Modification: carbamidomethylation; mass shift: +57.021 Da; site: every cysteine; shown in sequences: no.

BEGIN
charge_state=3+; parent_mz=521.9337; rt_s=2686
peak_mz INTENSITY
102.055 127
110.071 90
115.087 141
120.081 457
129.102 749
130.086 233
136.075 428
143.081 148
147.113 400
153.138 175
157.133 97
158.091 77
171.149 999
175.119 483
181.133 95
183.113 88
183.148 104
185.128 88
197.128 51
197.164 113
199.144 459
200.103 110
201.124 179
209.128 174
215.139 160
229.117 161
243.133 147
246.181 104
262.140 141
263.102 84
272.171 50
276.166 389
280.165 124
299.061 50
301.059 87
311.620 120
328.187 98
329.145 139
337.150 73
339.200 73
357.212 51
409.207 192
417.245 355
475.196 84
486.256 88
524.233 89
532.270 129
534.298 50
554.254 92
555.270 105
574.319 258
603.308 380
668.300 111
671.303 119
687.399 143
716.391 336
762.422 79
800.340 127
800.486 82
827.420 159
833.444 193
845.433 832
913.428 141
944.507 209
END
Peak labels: 147.113 y1+, 246.181 y2+, 574.319 y5+, 687.399 y6+, 800.486 y7+, 143.081 b2+, 475.196 b5+, 129.102 y1-H2O+, 130.086 y1-NH3+, 357.212 y3-H2O+, 486.256 y4-NH3+, 115.087 a2+, 102.055 Imm-E
Match: AAANM(ox)M(ox)AALLAQEVK
Confidence: 90%
Alternatives: none found
Formula: C65H114N18O22S2
Theoretical neutral mass: 1562.7797 Da
Mass error: -0.2 ppm
Protein match: Short-chain dehydrogenase (PTTT1_LOCUS43901, A0A8J9SCX4)
Location: 83-97
Neutral mass: 1562.779 Da
Residues whose order the peaks leave open: A3-M5, M6-A8, A11-E13
Another precursor seems to contribute: VVELADIER, charge 2, m/z 522.29; its peaks: 175.119 y1+, 199.144 b2+, 328.187 b3+, 417.245 y3+, 532.270 y4+, 603.308 y5+, 716.391 y6+, 845.433 y7+, 944.507 y8+

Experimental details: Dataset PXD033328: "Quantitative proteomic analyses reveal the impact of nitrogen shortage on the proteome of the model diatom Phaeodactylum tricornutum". organism=Phaeodactylum tricornutum. Experimental condition: strain: Pt1 CCMP2561; material: cells; time: 7 days. Protein digestion was performed with trypsin. Spectra were recorded on Q Exactive HF using HCD fragmentation.